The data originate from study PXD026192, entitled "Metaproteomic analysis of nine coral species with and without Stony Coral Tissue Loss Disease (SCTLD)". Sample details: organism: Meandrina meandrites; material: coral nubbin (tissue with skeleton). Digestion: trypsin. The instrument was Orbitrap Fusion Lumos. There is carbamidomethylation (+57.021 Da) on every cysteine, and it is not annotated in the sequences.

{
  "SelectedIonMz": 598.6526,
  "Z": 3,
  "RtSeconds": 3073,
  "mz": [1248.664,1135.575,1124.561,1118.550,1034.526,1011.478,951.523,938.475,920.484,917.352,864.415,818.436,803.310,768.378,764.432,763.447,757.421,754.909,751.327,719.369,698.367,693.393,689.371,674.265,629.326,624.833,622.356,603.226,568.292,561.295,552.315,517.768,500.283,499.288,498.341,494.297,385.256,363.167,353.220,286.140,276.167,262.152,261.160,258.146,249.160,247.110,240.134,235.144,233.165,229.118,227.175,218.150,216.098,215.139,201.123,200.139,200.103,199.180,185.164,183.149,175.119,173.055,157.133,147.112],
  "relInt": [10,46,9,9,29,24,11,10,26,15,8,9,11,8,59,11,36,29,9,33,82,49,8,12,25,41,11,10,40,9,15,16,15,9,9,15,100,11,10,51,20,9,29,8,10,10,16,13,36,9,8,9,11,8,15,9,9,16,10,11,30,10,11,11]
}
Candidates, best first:
1. GDLLFLTNYKEEPVR - almost certain
Chemical formula: C82H128N20O25; Share of listed intensity explained: 50%; Order not fixed by the main ion series: G1-D2, E12-V14
Explained peaks: 173.06 b(2); 175.12 y(1); 199.18 internal-LL-CO; 201.12 internal-DL-CO; 215.14 internal-LT; 216.10 internal-TN; 227.18 internal-LL; 229.12 internal-DL; 233.17 internal-LF-CO; 258.15 a(3); 261.16 internal-LF; 286.14 b(3); 500.28 y(4); 517.77 y(8)²⁺; 568.29 y(9)²⁺; 624.83 y(10)²⁺; 629.33 y(5); 698.37 y(11)²⁺; 754.91 y(12)²⁺; 757.42 y(6); 920.48 y(7); 1034.53 y(8); 1118.55 y(9)-NH3; 1135.58 y(9); 1248.66 y(10)